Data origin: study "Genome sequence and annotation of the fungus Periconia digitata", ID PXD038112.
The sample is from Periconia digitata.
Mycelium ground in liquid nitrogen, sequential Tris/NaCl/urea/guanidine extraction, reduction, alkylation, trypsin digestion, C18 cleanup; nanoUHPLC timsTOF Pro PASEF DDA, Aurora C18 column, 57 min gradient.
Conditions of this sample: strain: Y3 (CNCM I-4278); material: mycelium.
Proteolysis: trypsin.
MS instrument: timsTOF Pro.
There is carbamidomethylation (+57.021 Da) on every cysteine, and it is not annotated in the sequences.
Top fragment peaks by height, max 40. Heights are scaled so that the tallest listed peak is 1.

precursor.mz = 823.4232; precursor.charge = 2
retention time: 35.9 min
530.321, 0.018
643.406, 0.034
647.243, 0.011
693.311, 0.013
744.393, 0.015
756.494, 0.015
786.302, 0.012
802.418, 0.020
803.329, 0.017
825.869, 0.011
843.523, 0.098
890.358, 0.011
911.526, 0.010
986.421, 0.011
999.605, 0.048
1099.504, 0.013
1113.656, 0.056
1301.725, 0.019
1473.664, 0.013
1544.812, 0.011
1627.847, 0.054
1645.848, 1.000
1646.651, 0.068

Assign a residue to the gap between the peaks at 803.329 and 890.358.
The peaks are 87.029 apart, matching serine (S) with residue mass 87.032.

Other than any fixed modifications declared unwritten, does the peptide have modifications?
No, nothing to report.

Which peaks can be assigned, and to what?
1645.848 precursor
843.523 y7
1113.656 y10
999.605 y9
643.406 y5
1301.725 y12
530.321 y4
803.329 b9
756.494 y6
744.393 y14^2+
1099.504 b12-NH3
786.302 b9-NH3
986.421 b11-NH3
890.358 b10
1544.812 y15
647.243 b7

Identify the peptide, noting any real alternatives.
TGGEGMNGVSLLLIER - 99%

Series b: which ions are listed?
b7, b9 and b10.